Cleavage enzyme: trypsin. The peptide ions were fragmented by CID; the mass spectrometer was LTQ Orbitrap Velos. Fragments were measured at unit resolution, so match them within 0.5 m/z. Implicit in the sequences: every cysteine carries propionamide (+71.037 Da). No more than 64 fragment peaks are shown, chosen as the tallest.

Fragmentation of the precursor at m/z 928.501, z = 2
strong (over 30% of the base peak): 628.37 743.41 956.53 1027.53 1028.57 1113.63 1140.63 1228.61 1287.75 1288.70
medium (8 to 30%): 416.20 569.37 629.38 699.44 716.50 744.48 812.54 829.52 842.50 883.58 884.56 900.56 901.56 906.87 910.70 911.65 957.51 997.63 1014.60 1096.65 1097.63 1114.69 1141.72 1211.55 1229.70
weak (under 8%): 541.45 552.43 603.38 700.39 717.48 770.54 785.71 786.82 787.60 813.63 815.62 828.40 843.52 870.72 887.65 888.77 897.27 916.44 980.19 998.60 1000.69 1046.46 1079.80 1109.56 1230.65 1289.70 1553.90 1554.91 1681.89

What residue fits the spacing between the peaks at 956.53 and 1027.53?
A difference of 71.00 is observed; it matches alanine (A), residue mass 71.04.

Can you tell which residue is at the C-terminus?
R, arginine.

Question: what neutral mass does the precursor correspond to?
1854.987 Da, found by subtracting 1.00728 from the m/z and multiplying the difference by 2.

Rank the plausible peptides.
LIDNIFLANVDPDIQR [high, 99%]

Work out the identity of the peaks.
  416.20 y3
  541.45 a5
  552.43 b5-NH3
  569.37 b5
  628.37 y5
  629.38 y5 isotope
  699.44 b6-NH3
  700.39 b6-NH3 isotope
  716.50 b6
  717.48 b6 isotope
  743.41 y6
  744.48 y6 isotope
  812.54 b7-NH3
  813.63 b7-NH3 isotope
  815.62 y14 2+
  829.52 b7
  842.50 y7
  843.52 y7 isotope
  883.58 b8-NH3
  884.56 b8-NH3 isotope
  900.56 b8
  901.56 b8 isotope
  956.53 y8
  957.51 y8 isotope
  997.63 b9-NH3
  998.60 b9-NH3 isotope
  1014.60 b9
  1027.53 y9
  1028.57 y9 isotope
  1096.65 b10-NH3
  1097.63 b10-NH3 isotope
  1113.63 b10
  1114.69 b10 isotope
  1140.63 y10
  1141.72 y10 isotope
  1228.61 b11
  1229.70 b11 isotope
  1287.75 y11
  1288.70 y11 isotope
  1553.90 b14
  1554.91 b14 isotope
  1681.89 b15

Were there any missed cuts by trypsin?
The peptide contains none.

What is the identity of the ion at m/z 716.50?
m/z 716.50 is due to b6, that is, the first 6 residues (LIDNIF), charge 1+.

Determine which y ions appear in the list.
y3, y5, y6, y7, y8, y9, y10, y11 and y14.